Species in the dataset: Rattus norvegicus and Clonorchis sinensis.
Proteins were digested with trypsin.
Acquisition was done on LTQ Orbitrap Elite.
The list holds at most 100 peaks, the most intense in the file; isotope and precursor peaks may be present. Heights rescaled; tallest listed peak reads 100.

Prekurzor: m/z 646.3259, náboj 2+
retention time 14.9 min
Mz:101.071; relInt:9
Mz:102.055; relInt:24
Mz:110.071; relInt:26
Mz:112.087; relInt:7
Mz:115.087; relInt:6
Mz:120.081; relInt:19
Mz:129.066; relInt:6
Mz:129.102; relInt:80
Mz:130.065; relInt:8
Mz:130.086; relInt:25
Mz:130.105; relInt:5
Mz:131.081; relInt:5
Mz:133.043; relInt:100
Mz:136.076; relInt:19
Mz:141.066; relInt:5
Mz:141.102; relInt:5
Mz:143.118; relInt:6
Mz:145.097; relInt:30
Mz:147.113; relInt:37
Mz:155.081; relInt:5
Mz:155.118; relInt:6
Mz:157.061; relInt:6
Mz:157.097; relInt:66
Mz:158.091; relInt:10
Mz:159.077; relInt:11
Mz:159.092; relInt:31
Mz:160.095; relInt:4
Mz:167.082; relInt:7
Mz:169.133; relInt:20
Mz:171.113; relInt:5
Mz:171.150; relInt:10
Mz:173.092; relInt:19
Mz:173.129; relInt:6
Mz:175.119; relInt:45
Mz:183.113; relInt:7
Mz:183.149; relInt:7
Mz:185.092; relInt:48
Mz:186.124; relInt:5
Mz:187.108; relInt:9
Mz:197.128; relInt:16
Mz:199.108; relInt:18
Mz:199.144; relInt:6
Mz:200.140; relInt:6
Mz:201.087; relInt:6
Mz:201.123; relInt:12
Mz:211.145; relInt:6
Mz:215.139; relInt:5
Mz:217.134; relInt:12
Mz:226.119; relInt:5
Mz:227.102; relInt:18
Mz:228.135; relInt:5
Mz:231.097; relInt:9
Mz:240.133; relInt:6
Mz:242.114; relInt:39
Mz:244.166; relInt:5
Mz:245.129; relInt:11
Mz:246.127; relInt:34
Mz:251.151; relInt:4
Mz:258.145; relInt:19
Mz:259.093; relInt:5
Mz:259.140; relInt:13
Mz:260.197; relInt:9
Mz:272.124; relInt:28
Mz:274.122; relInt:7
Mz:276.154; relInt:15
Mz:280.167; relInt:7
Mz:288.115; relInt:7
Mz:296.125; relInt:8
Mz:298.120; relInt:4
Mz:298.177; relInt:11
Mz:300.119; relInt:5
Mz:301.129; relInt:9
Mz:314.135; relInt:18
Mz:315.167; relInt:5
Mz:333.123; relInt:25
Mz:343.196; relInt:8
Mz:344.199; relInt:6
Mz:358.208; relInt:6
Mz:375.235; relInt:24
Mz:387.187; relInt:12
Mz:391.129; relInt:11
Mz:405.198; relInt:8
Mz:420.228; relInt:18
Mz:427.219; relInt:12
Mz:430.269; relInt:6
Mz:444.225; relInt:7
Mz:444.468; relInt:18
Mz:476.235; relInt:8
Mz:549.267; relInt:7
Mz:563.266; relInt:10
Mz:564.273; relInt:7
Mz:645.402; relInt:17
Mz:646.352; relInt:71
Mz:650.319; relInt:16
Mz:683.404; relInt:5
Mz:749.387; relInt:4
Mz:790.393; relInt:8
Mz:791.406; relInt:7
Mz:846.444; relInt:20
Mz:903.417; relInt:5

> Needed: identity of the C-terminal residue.
K, that is, lysine.

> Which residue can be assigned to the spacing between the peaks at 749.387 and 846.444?
gap=97.057; residue=proline (P); residue mass=97.053

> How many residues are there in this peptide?
11 residues long.

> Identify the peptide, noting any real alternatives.
TAC(cam)IPVTEC(cam)LK (near certain)

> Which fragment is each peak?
{"133.043": "immonium C(cam)", "129.102": "y(1)-H2O", "147.113": "y(1)", "145.097": "a(2)", "130.086": "y(1)-NH3", "333.123": "b(3)", "102.055": "immonium E", "846.444": "y(7)", "173.092": "b(2)", "420.228": "y(3)", "650.319": "y(5)", "260.197": "y(2)", "549.267": "y(4)", "130.105": "y(1)-H2O+i", "155.081": "b(2)-H2O", "749.387": "y(6)"}

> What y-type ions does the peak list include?
y1, y2, y3, y4, y5, y6 and y7.

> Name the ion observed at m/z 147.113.
The peak at m/z 147.113 is the ion y(1), which here means the last residue (K), charge 1+.

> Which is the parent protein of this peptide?
Phosphoglycerate mutase (CSKR_109119, A0A8T1ML72, Clonorchis sinensis), residues 151 to 161 (shared; other genes: 2).